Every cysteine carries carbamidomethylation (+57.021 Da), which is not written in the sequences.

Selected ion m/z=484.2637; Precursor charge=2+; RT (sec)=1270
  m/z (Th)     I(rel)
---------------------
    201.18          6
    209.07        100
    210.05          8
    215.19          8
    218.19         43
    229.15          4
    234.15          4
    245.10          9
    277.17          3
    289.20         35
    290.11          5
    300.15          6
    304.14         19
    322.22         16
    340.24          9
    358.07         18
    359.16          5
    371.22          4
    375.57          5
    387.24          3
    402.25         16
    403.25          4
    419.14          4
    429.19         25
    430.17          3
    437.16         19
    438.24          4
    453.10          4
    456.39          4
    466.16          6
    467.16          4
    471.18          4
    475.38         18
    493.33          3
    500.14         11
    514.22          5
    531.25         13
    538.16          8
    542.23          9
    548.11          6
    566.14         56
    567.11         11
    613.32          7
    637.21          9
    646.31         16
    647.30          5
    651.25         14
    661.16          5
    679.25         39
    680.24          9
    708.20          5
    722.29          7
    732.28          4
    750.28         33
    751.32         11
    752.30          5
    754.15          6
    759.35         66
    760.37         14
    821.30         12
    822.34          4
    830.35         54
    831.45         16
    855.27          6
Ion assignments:
- 218.19: y2
- 289.20: y3
- 402.25: y4
- 531.25: y5
- 646.31: y6
- 759.35: y7
- 830.35: y8
- 209.07: b2
- 322.22: b3
- 437.16: b4
- 566.14: b5
- 679.25: b6
- 340.24: b6^2
- 750.28: b7
- 821.30: b8
- 514.22: y5-NH3
- 304.14: b3-H2O
- 419.14: b4-H2O
- 548.11: b5-H2O
- 732.28: b7-H2O
- 538.16: a5
- 651.25: a6
- 722.29: a7
- 475.38: parent-H2O^2
- 403.25: y4 iso1
- 438.24: b4 iso1
- 567.11: b5 iso1
- 647.30: y6 iso1
- 680.24: b6 iso1
- 751.32: b7 iso1
- 760.37: y7 iso1
- 822.34: b8 iso1
- 831.45: y8 iso1
Peptide candidates: {"HAIDEIAAK": "99%"}
Modifications: none
Share of listed intensity explained: 77%
Bonds covered: 8 of 8
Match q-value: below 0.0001
Organism: Bacillus subtilis
Precursor neutral mass: 966.513 Da
Stretches of unproven order: none

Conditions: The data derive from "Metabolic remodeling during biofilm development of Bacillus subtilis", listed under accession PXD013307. Sample: Bacillus subtilis subsp. subtilis NCIB 3610 = ATCC 6051 = DSM 10. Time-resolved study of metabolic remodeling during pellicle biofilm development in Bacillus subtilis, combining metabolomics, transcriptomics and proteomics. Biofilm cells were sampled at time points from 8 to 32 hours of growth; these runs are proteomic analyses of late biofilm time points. Sample conditions: strain: NCIB 3610; material: pellicle biofilm cells; time: 28 h. Enzyme: trypsin. How were the ions fragmented? By HCD. The fragment scans are low resolution (about ±0.5 m/z).